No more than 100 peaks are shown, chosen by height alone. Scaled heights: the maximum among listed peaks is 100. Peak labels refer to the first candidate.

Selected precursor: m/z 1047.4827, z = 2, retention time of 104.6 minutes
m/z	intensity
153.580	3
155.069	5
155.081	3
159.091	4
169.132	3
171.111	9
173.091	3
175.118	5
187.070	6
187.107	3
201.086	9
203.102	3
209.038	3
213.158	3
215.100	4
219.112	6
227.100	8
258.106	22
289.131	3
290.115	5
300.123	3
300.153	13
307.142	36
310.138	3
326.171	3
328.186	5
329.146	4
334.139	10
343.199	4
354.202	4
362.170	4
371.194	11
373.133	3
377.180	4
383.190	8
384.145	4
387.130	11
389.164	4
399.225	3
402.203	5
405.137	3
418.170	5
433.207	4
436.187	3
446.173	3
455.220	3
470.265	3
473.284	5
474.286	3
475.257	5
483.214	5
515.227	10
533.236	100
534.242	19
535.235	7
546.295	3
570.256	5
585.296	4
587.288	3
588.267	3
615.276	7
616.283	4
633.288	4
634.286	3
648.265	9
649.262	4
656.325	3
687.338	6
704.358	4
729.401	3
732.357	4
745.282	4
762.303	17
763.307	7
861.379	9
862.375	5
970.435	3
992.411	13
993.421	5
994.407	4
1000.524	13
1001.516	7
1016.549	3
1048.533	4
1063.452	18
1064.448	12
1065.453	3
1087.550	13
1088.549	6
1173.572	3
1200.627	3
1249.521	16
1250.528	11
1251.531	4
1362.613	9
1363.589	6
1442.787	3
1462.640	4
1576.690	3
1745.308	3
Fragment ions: y2 (307.142) | y3 (436.187) | y4 (533.236) | y5 (648.265) | y6 (762.303) | y7 (861.379) | y8 (992.411) | y9 (1063.452) | y10 (1249.521) | y11 (1362.613) | y13 (1576.690) | b2 (171.111) | b3 (300.153) | b4 (371.194) | b6 (633.288) | b7 (732.357) | y2-H2O (289.131) | y2-NH3 (290.115) | y3-H2O (418.170) | y4-H2O (515.227) | y6-NH3 (745.282) | b6-H2O (615.276) | a7 (704.358) | int(EA-CO) (173.091) | int(GE) (187.070) | int(DV-CO) (187.107) | int(EA) (201.086) | int(VL) (213.158) | int(DV) (215.100) | int(AF) (219.112) | int(PE) (227.100) | int(GEA) (258.106) | int(DVL) (328.186) | int(VND) (329.146) | int(AFD) (334.139) | int(FDV) (362.170) | int(PEC(cam)) (387.130) | int(WAM) (389.164) | int(AFDV) (433.207) | immonium W (159.091) | y4 iso1 (534.242) | b6-H2O iso1 (616.283) | y5 iso1 (649.262) | y6 iso1 (763.307) | y7 iso1 (862.375) | y8 iso1 (993.421) | y9 iso1 (1064.448) | y9 iso2 (1065.453) | y10 iso1 (1250.528) | y10 iso2 (1251.531)
Leading candidate: LGEAFDVLWAMVNDPEC(cam)K (99%)
Modifications: carbamidomethylation on C17
Elemental formula: C93H140N22O29S2
Calculated monoisotopic mass: 2092.9598 Da
Error: -4.3 ppm
Share of listed intensity explained: 70%
Bond coverage: 15 of 17
From protein: Putative Deoxyhypusine synthase (NITMOv2_4302, A0A0K2GII3)
Protein's organism: Nitrospira moscoviensis
Observed mass: 2092.951 Da
Order taken from the database: L1-G2, C17-K18

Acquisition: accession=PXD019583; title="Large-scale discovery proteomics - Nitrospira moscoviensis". Source species: Nitrospira moscoviensis. The sample: run type: fraction series; strain: M-1; genome: NZ_CP011801.1; material: cells; medium: NOB mineral salts medium with nitrite; setting: membrane bioreactor, steady state; extract: soluble protein fraction, high pH reversed-phase fractionated; fraction: high pH fraction 7. Protease used: trypsin. Source instrument: Q Exactive.